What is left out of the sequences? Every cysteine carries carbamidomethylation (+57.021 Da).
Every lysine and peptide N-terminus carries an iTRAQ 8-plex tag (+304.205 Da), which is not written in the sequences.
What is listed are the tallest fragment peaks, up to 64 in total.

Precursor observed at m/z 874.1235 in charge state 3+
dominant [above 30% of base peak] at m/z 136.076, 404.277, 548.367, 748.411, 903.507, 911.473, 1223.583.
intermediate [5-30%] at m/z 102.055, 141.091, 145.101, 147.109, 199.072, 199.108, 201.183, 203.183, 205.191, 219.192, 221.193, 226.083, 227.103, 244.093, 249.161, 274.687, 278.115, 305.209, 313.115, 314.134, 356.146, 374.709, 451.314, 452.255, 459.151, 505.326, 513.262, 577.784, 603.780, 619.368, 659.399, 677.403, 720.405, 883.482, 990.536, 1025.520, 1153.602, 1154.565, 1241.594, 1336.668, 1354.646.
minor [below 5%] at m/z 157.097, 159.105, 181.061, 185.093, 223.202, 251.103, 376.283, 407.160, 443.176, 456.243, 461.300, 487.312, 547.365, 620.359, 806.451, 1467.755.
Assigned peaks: 102.055 -> imm E; 136.076 -> imm Y; 157.097 -> internal SP-CO; 185.093 -> internal SP; 199.108 -> internal PE-CO; 226.083 -> internal NE-H2O; 227.103 -> internal PE; 244.093 -> internal NE; 251.103 -> internal YS; 274.687 -> y2(2+); 278.115 -> internal YN; 305.209 -> tag ion; 314.134 -> internal SPE; 356.146 -> internal PEE; 376.283 -> a1; 404.277 -> b1; 443.176 -> internal SPEE; 451.314 -> y1; 452.255 -> y5(2+); 487.312 -> b2-H2O; 505.326 -> b2; 548.367 -> y2; 619.368 -> b3; 659.399 -> y3-H2O; 748.411 -> b4; 806.451 -> y4; 883.482 -> a5; 903.507 -> y5; 911.473 -> b5; 990.536 -> y6; 1025.520 -> b6; 1153.602 -> y7; 1154.565 -> b7; 1223.583 -> b8-H2O; 1241.594 -> b8; 1336.668 -> b9-H2O; 1467.755 -> b10
Top candidate: VTNEYNESLLYSPEEPK
Match probability: 0.99
Close rivals: none
Calculated monoisotopic mass: 2619.3529 Da
Precursor error: -1.6 ppm
Explained intensity: 75%
Bonds covered: 14 of 16

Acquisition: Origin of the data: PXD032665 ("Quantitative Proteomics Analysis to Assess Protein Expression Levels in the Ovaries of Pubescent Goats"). Source species: Capra hircus. Conditions of this sample: strain: Anhui white goat; material: ovary; itraq mix: prepubertal and pubertal ovaries. Digestion: trypsin. Acquisition instrument: Q Exactive HF.